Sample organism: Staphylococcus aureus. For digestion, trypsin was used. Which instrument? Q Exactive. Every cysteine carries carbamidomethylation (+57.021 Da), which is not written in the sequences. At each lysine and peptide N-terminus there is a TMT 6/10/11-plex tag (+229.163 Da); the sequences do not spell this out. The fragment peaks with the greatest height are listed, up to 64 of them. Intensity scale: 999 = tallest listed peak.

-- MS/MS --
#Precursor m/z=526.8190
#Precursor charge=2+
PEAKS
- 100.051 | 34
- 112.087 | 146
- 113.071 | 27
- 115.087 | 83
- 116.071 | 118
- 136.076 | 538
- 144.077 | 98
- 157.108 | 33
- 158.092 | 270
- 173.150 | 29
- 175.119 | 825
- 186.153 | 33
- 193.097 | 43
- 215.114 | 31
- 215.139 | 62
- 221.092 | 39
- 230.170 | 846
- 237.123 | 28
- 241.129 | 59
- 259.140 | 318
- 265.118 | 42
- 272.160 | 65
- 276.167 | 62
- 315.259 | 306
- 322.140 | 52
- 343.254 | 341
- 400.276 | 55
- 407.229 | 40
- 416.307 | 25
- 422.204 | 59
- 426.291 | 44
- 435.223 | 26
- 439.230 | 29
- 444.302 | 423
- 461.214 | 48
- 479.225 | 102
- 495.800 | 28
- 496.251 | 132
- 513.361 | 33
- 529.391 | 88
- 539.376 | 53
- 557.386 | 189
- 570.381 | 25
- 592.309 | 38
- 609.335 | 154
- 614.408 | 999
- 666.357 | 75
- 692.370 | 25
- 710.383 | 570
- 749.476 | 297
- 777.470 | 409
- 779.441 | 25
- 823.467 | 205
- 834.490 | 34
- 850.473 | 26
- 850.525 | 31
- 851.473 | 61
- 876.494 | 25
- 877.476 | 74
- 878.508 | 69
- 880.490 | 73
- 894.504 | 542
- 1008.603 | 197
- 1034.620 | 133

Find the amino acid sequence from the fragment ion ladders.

Taking the precursor at m/z 526.8190 with its charge of 2+, we get a neutral mass of 1051.623 Da.

y ladder from the C-terminus, baseline water + proton = 19.018:
y1 175.119: +156.101 = R
y2 276.167: +101.048 = T
y3 439.230: +163.063 = Y
y4 496.251: +57.021 = G
y5 609.335: +113.084 = L/I
y6 710.383: +101.048 = T
Remainder from the last y ion to MH+: 342.25 = L/I with the terminal +229.16

Start at 1.007 (a proton) and follow the b series from the N-terminus:
b1 343.254: +342.247 = L/I with the terminal +229.16
b2 444.302: +101.048 = T
b3 557.386: +113.084 = L/I
b4 614.408: +57.022 = G
b5 777.470: +163.062 = Y
Delta mass, final b ion to full peptide (MH+ minus water): 257.15 = a gap (could be R + T, in either order)

The peptide in the match is ITIGYTR, at 1051.623 Da by calculation. Telling L from I takes more than these masses.

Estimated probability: 99%
Fragment assignments:
y1 +R: 175.12
y2 +T: 276.17
y3 +Y: 439.23
y4 +G: 496.25
y5 +I: 609.34
y6 +T: 710.38
b1 +I: 343.25
b2 +T: 444.30
b3 +I: 557.39
b4 +G: 614.41
b5 +Y: 777.47
y1-H2O: 157.11
y1-NH3: 158.09
y2-NH3: 259.14
y3-NH3: 422.20
y4-NH3: 479.23
y5-NH3: 592.31
y6-H2O: 692.37
b2-H2O: 426.29
b3-H2O: 539.38
a1: 315.26
a2: 416.31
a3: 529.39
a5: 749.48
int. GY-CO: 193.10
int. TI: 215.14
int. GY: 221.09
int. YT-CO: 237.12
int. YT: 265.12
int. TIG: 272.16
int. GYT: 322.14
int. TIGY: 435.22
immonium R-NH3: 112.09
immonium Y: 136.08
intact tag: 230.17